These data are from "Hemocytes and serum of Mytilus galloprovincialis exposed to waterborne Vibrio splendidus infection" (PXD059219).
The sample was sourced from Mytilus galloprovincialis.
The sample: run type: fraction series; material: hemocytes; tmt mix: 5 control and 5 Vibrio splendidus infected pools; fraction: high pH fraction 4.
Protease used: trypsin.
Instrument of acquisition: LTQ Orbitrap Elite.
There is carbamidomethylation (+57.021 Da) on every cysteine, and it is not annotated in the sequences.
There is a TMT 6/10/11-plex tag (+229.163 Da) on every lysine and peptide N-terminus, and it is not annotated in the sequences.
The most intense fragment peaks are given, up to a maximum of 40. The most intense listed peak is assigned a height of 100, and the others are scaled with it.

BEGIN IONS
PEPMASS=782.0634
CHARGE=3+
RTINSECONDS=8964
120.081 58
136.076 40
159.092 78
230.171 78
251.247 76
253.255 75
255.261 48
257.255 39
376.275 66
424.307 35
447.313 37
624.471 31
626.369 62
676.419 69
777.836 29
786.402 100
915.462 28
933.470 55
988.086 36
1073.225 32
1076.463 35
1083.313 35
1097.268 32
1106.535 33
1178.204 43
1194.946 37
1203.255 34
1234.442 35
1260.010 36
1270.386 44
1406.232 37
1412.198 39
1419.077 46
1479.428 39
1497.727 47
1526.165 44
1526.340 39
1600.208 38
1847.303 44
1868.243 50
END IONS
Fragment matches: 120.081 imm(F), 136.076 imm(Y), 159.092 imm(W), 230.171 intact tag, 376.275 y1, 447.313 y2, 626.369 b4, 676.419 y4, 786.402 b5, 915.462 b6-H2O, 933.470 b6
Peptide call: EPGICFYGEEAWTQAK 90%
Modifications: only the fixed ones | Calculated monoisotopic mass: 2343.1611 Da | Precursor error: +3.1 ppm | Backbone bonds with an ion: 6 of 15 | Measured neutral mass: 2343.168 Da | Specificity: one end was not made by the enzyme